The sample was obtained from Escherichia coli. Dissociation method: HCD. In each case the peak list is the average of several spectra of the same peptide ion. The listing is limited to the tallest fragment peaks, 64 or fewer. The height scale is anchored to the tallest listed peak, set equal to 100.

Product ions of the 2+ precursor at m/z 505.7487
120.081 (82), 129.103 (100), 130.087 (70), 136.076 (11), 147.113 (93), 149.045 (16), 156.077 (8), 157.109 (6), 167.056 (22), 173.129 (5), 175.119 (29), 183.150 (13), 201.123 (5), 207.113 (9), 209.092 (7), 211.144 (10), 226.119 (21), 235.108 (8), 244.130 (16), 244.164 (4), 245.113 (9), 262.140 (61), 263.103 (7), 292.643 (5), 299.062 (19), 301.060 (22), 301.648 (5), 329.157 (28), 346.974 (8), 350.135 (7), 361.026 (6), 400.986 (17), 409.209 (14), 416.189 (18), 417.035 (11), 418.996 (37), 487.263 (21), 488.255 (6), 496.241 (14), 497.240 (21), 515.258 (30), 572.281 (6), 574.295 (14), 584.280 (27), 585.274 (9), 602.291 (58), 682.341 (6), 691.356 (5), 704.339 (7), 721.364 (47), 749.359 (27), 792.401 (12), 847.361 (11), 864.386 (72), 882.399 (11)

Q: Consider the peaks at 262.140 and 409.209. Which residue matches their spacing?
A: The difference is 147.069, which corresponds to phenylalanine (F), residue mass 147.068.

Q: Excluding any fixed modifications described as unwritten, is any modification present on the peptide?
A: No.

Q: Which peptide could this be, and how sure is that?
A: RGDSVSFDK (0.99)

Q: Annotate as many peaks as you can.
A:
120.081 imm. F
129.103 y1-H2O
130.087 y1-NH3
147.113 y1
207.113 SF-CO internal
235.108 SF internal
244.130 y2-H2O
245.113 y2-NH3
262.140 y2
263.103 FD internal
292.643 b6-H2O²⁺
301.648 b6²⁺
329.157 b3
350.135 SFD internal
409.209 y3
416.189 b4
487.263 a5
496.241 y4
497.240 precursor-NH3²⁺
515.258 b5
574.295 a6
584.280 b6-H2O
585.274 b6-H2O M+1
602.291 b6
682.341 y6
721.364 a7
749.359 b7
847.361 b8-NH3
864.386 b8

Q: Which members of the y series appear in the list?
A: y1, y2, y3, y4 and y6.

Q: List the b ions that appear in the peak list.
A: b3, b4, b5, b6, b7 and b8.

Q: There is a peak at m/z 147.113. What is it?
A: That's y1 at m/z 147.113, in other words the last residue (K), charge 1+.